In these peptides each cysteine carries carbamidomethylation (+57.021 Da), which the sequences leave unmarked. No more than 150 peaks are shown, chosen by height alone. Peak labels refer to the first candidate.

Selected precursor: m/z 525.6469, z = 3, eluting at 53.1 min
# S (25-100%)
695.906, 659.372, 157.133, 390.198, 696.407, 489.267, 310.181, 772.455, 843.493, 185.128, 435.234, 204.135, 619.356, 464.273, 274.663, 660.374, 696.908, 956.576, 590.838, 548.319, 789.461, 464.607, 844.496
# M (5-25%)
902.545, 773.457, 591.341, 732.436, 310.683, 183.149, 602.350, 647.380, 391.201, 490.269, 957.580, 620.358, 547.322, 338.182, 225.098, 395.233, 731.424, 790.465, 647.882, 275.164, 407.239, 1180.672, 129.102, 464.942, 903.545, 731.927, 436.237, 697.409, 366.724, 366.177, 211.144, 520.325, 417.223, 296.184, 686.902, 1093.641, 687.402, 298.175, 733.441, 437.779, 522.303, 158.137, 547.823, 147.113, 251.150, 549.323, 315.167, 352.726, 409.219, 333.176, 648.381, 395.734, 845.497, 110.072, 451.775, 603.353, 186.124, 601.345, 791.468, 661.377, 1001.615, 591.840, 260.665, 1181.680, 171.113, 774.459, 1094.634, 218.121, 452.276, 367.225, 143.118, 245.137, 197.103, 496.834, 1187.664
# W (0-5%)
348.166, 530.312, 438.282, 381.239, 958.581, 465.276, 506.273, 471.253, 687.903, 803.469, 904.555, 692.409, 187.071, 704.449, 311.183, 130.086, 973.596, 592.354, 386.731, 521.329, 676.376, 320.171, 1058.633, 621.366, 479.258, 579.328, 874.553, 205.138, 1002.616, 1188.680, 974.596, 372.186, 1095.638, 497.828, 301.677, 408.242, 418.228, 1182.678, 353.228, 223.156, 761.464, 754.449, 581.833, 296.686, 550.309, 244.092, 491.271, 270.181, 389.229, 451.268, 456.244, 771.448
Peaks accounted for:
mz,ion
147.113,y1
204.135,y2
333.176,y3
390.198,y4
489.267,y5
245.137,y5^2+
602.350,y6
301.677,y6^2+
659.372,y7
772.455,y8
386.731,y8^2+
843.493,y9
956.576,y10
1093.641,y11
547.322,y11^2+
1180.672,y12
590.838,y12^2+
647.380,y13^2+
695.906,y14^2+
464.273,y14^3+
731.424,y15^2+
185.128,b2
619.356,b6
310.181,b6^2+
732.436,b7
366.724,b7^2+
129.102,y1-H2O
130.086,y1-NH3
186.124,y2-H2O
315.167,y3-H2O
372.186,y4-H2O
471.253,y5-H2O
754.449,y8-H2O
581.833,y12-H2O^2+
686.902,y14-H2O^2+
601.345,b6-H2O
157.133,a2
704.449,a7
143.118,int LG-CO
171.113,int LG
183.149,int PL-CO
187.071,int GE
197.103,int SH-CO
211.144,int PL
223.156,int HL-CO
225.098,int SH
244.092,int GEG
251.150,int HL
270.181,int GLV
298.175,int PLS
320.171,int LSH-H2O
338.182,int LSH
409.219,int SHLA
435.234,int PLSH
451.268,int LSHL
548.319,int PLSHL
110.072,H immonium
158.137,a2 isotope
205.138,y2 isotope
310.683,b6^2+ isotope
311.183,b6^2+ 2nd isotope
367.225,b7^2+ isotope
391.201,y4 isotope
436.237,int PLSH isotope
464.607,y14^3+ isotope
464.942,y14^3+ 2nd isotope
465.276,y14^3+ 3rd isotope
490.269,y5 isotope
491.271,y5 2nd isotope
547.823,y11^2+ isotope
549.323,int PLSHL isotope
591.341,y12^2+ isotope
591.840,y12^2+ 2nd isotope
603.353,y6 isotope
620.358,b6 isotope
621.366,b6 2nd isotope
647.882,y13^2+ isotope
648.381,y13^2+ 2nd isotope
660.374,y7 isotope
661.377,y7 2nd isotope
687.402,y14-H2O^2+ isotope
687.903,y14-H2O^2+ 2nd isotope
696.407,y14^2+ isotope
696.908,y14^2+ 2nd isotope
697.409,y14^2+ 3rd isotope
731.927,y15^2+ isotope
733.441,b7 isotope
773.457,y8 isotope
774.459,y8 2nd isotope
844.496,y9 isotope
845.497,y9 2nd isotope
957.580,y10 isotope
958.581,y10 2nd isotope
1181.680,y12 isotope
1182.678,y12 2nd isotope
Potential peptides:
* LAPLSHLALGLVGEGK (confidence 99%)
PTMs: none; Molecular formula: C72H123N19O20; Theoretical neutral mass: 1573.9192 Da; Error: -0.2 ppm; From protein: Histidine ammonia-lyase (HAL, P42357); Residues whose order the peaks leave open: none

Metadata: The biological source of the sample is Homo sapiens. Fragmentation used: HCD.